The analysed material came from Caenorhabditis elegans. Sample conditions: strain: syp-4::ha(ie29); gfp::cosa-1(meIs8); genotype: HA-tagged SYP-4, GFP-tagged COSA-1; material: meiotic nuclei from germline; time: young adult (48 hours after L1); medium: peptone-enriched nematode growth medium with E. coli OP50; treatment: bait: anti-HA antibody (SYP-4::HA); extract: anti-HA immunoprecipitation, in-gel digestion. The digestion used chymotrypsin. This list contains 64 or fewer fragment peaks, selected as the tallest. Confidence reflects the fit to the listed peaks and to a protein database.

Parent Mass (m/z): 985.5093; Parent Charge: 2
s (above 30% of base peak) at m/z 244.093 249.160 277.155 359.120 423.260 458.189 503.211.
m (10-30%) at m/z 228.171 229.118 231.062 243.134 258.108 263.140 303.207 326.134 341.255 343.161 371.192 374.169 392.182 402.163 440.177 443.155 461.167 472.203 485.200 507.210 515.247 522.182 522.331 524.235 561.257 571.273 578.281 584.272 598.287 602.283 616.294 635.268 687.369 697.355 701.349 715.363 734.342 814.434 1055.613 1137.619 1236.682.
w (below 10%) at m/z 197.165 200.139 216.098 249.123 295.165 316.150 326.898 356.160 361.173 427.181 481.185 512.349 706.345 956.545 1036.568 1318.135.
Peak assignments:
ion	m/z
y2	295.165
y3	423.260
y4	522.331
y9	1036.568
y10	1137.619
y11	1236.682
b2	277.155
b3	392.182
b4	507.210
b5	635.268
b6	734.342
b3-H2O	374.169
a2	249.160
a6	706.345
int(IVK)	341.255
int(DQV)	343.161
int(DDQ)	359.120
int(QEI)	371.192
int(GSQE)	402.163
int(DDQV)	458.189
int(LDDQ)	472.203
Suggested sequence: YLDDQVVTGSQEIVKLY
Probability correct: 0.99
PTMs: none | Precursor mass error: -0.2 ppm | Matched intensity: 46% | Backbone bonds with an ion: 10 of 16 | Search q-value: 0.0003 | Measured neutral mass: 1969.004 Da